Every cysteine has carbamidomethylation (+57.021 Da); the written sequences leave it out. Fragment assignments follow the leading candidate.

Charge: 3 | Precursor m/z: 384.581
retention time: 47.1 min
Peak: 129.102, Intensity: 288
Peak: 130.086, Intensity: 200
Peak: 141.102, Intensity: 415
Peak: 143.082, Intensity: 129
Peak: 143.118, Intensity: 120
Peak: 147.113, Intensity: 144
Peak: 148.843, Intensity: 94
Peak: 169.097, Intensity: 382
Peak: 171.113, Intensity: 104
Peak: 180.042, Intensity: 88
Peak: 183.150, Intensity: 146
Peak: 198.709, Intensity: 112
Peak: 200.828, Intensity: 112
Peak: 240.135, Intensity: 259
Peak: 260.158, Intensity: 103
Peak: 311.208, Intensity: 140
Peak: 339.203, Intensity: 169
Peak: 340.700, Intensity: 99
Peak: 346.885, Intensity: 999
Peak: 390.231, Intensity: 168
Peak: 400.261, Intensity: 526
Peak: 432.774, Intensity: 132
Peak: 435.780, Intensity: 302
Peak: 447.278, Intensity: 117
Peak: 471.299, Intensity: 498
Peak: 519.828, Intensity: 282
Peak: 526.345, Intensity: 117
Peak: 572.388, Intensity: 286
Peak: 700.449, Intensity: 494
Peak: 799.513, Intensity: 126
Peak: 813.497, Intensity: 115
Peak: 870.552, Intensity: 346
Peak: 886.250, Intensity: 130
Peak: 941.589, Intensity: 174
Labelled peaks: 129.102 y1-H2O | 130.086 y1-NH3 | 141.102 internal PA-CO | 143.082 internal AA | 143.118 internal AV-CO | 147.113 y1 | 169.097 internal PA | 171.113 internal AV | 183.150 a2 | 240.135 internal PAA | 339.203 internal PAAV | 346.885 y10^3+ | 400.261 y7^2+ | 435.780 y8^2+ | 471.299 y9^2+ | 519.828 y10^2+ | 572.388 y5 | 700.449 y6 | 799.513 y7 | 870.552 y8 | 941.589 y9
Candidate: LPAAVQGRVLK - very high
Mods: none; Molecular formula: C52H94N16O13; Calculated monoisotopic mass: 1150.7186 Da; Bonds covered: 7 of 10; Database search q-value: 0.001; From protein: Mediator of RNA polymerase II transcription subunit 12-like isoform X1 (LOC113492783, A0A7E5VDB2); Taxon: Trichoplusia ni; Stretches of unproven order: G7-L10

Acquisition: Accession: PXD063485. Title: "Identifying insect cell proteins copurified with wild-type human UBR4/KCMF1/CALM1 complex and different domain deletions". Biological source: Trichoplusia ni. Sample conditions: strain: High Five cells; material: purified recombinant human UBR4/KCMF1/CALM1 complex with copurified insect proteins; extract: HisTrap affinity and size-exclusion purification. Protein cleavage by trypsin. These are HCD spectra acquired on Orbitrap Exploris 480.